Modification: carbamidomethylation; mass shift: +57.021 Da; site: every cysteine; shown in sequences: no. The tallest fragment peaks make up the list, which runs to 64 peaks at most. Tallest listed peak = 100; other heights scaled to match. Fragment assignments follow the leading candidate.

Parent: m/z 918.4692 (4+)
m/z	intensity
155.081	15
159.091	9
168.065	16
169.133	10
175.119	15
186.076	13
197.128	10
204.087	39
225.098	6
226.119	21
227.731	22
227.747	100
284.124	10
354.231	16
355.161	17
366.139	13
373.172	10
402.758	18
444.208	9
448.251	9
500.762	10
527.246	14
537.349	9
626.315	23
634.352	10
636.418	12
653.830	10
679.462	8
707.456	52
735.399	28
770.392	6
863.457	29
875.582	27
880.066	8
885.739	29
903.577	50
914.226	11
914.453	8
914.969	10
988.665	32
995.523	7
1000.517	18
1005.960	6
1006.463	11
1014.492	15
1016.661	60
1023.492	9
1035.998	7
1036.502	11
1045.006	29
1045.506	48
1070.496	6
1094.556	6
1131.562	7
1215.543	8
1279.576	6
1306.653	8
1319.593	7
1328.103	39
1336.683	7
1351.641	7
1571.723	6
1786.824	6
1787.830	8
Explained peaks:
175.12 → y1 +R
448.25 → y4 +SSV
634.35 → y6 +SV
735.40 → y7 +T
863.46 → y8 +Q
1000.52 → y9 +H
500.76 → y9++
1131.56 → y10 +M
1351.64 → y12 +GY
1571.72 → y14 +GY
1786.82 → y16 +SQ
1005.96 → y18++ +SH
1215.54 → y21++ +YQQ
1279.58 → y23++ +GA
1328.10 → y24++ +P
885.74 → y24+++
1045.51 → y29+++
537.35 → b5
636.42 → b6 +V
707.46 → b7 +A
354.23 → b7++
402.76 → b8++ +P
903.58 → b9 +V
1016.66 → b10 +L
1319.59 → y24-NH3++
679.46 → a7
875.58 → a9
988.67 → a10
155.08 → int. PG
169.13 → int. PV-CO
197.13 → int. PV
225.10 → int. SH
226.12 → int. PGA
1006.46 → y18++ isotope
1787.83 → y16 isotope
Sequence: RPGIIVAPVLPGAYQQSHSQGYGYMHQTSVSSVR (firm, 99%)
Modifications: none; Monoisotopic mass: 3669.8474 Da; Error: +0.1 ppm; Bond coverage: 19 of 33; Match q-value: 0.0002; Residues the ladder does not order: R1-I5, G12-A13, Y14-Q16, S17-H18, S19-Q20, G21-Y22, G23-Y24, S29-V30, S31-V33

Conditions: The digest was prepared with trypsin. Method used for fragmentation: HCD.